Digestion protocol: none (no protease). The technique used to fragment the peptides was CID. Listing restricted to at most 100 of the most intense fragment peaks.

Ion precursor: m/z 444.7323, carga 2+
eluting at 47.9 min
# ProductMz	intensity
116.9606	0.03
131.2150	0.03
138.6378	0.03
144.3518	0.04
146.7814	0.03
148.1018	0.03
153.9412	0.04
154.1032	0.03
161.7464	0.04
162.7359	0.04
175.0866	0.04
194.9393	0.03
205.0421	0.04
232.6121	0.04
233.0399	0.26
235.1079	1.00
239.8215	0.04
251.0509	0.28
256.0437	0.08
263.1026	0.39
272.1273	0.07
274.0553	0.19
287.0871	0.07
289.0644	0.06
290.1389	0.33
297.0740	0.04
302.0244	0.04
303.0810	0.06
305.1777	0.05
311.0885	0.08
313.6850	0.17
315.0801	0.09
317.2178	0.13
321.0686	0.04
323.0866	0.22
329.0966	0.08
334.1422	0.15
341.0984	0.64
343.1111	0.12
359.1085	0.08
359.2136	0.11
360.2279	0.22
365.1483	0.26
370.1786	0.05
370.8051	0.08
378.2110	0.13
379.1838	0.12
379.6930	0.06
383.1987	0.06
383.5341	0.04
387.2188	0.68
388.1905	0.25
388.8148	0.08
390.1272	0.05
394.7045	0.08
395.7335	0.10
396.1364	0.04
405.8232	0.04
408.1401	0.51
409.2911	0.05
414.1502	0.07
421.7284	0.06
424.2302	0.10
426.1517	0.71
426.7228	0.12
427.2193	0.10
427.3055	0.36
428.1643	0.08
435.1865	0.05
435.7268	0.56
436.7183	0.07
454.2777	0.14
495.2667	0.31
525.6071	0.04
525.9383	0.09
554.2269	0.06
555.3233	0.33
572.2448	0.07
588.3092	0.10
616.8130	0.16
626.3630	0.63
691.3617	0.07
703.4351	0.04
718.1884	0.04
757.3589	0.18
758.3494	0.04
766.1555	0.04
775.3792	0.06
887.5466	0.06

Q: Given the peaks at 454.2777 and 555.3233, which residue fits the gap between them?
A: A difference of 101.0456 is observed; it matches threonine (T), residue mass 101.0477.

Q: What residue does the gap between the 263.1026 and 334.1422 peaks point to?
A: A gap of 71.0396 fits alanine (A), residue mass 71.0371.

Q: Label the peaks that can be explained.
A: [(317.2178, "y3"), (454.2777, "y4"), (555.3233, "y5"), (626.3630, "y6"), (313.6850, "y6++"), (387.2188, "y7++"), (263.1026, "b2"), (334.1422, "b3"), (435.1865, "b4"), (572.2448, "b5"), (757.3589, "b7"), (379.1838, "b7++"), (378.2110, "y7-H2O++"), (370.1786, "b7-H2O++"), (235.1079, "a2"), (435.7268, "precursor-H2O++"), (424.2302, "internal THGK")]

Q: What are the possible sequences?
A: DFATHGKL 0.99

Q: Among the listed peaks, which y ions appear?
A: y3, y4, y5, y6 and y7.

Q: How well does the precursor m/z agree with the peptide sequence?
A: Calculated m/z 444.7323 implies an error of -0.1 ppm.

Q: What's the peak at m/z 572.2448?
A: m/z 572.2448 is assigned as b5, that is, the first 5 residues (DFATH), charge 1+.

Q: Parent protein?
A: [F-actin]-monooxygenase MICAL1 (MICAL1, Q8TDZ2), residues 339 to 346.